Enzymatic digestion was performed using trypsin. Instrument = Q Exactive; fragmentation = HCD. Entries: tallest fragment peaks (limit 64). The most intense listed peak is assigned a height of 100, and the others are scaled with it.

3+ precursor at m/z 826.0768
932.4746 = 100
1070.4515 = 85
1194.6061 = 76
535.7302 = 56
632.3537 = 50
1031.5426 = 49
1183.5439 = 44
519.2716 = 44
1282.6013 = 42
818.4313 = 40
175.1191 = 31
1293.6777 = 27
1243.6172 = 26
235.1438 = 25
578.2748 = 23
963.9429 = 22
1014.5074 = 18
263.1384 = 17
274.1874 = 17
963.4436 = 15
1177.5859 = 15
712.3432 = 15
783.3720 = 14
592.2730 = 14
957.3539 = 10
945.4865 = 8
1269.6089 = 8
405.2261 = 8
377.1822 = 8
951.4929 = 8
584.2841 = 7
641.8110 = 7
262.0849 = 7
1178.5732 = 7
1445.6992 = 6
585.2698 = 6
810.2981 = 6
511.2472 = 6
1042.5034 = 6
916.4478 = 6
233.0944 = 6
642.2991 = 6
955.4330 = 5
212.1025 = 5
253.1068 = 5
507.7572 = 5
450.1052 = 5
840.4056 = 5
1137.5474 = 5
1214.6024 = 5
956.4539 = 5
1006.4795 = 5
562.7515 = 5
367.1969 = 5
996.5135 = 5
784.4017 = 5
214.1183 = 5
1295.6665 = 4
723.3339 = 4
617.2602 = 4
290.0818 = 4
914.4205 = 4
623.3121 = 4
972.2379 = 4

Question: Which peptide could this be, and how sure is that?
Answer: IFGHEGAAGDDIVYVNWLNMVR 99%

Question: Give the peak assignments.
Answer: y1 175.1191 | VN internal 214.1183 | VY-CO internal 235.1438 | VY internal 263.1384 | y2 274.1874 | YVN internal 377.1822 | y3 405.2261 | y8-NH3(2+) 507.7572 | y4 519.2716 | b11(2+) 535.7302 | b5 584.2841 | b12(2+) 592.2730 | y5 632.3537 | b13(2+) 641.8110 | b7 712.3432 | b14(2+) 723.3339 | b8 783.3720 | y6 818.4313 | b9 840.4056 | b17-NH3(2+) 914.4205 | y7 932.4746 | b10 955.4330 | y8-NH3 1014.5074 | y8 1031.5426 | b11 1070.4515 | y9-NH3 1177.5859 | b12 1183.5439 | y9 1194.6061 | b13 1282.6013 | y10 1293.6777

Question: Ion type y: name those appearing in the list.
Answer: y1, y2, y3, y4, y5, y6, y7, y8, y9 and y10.